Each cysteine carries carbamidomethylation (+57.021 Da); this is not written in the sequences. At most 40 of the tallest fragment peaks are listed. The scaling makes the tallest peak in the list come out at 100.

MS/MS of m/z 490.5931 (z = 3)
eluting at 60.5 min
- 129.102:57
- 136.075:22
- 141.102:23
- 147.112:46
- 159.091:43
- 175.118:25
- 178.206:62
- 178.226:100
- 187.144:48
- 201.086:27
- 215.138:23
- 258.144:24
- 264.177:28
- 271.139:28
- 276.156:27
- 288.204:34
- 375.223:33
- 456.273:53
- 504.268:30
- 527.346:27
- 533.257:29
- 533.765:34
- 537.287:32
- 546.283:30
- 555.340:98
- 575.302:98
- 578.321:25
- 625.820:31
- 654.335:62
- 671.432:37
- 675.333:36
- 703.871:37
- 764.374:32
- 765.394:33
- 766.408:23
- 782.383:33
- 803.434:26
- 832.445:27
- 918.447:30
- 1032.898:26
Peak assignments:
* 575.302 = y5
* 129.102 = y1-H2O
* 147.112 = y1
* 782.383 = b6
* 375.223 = y3
* 764.374 = b6-H2O
* 537.287 = b3
* 504.268 = y4
* 276.156 = y2
* 832.445 = y8
* 258.144 = y2-H2O
Ranked matches: {"K(+114.04)FFTGSLAEVEK": 0.99}
Elemental formula: C67H104N16O21 | Calculated mass: 1468.7562 Da | Precursor mass error: +0.9 ppm | Bond coverage: 8 of 11 | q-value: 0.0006 | Protein's organism: Homo sapiens | Order not fixed by the main ion series: K1-F3, G5-S6

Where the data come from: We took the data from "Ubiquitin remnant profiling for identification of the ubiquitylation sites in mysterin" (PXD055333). The origin of the sample is Homo sapiens. Sample conditions: strain: HEK293T; material: cells; genotype: mysterin ATPase mutant (K2426A/K2775A) overexpression; extract: K-ε-GG ubiquitin remnant peptide enrichment. Enzymatic digestion was performed using trypsin. Spectra were acquired by HCD fragmentation; the instrument was Orbitrap Fusion Lumos.